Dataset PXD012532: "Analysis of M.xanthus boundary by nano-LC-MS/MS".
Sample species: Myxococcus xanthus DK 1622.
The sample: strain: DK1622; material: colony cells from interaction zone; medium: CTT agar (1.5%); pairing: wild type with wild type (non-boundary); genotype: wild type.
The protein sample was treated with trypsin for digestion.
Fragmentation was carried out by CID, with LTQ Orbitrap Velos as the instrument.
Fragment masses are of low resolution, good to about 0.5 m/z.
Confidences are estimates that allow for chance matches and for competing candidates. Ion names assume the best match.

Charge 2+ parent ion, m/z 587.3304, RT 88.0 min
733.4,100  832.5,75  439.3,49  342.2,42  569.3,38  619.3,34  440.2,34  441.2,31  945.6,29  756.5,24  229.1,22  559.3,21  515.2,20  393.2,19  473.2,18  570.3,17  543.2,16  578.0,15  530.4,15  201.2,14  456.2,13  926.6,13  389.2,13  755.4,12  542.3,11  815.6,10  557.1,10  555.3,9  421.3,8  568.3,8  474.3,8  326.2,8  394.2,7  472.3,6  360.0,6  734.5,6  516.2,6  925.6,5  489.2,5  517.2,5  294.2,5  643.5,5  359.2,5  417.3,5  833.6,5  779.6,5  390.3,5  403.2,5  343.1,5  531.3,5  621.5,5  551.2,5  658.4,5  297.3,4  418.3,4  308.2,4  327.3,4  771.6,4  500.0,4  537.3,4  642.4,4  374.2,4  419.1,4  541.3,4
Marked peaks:
294.2 y2 +FK
619.3 y5 +PDL
733.4 y6 +N
832.5 y7 +V
945.6 y8 +L
473.2 y8 2+
229.1 b2 +DL
342.2 b3 +L
555.3 b5 +VN
389.2 y3-H2O
537.3 b5-H2O
201.2 a2
734.5 y6 M+1
833.6 y7 M+1
First choice: DLLVNPDLFK
Certainty: 99%
Modifications: none; Bonds covered: 5 of 9; Source protein: TolB protein protein (MXAN_2422, Q1D9N1); Position in protein: 378-387; Organism: Myxococcus xanthus; Neutral mass: 1172.646 Da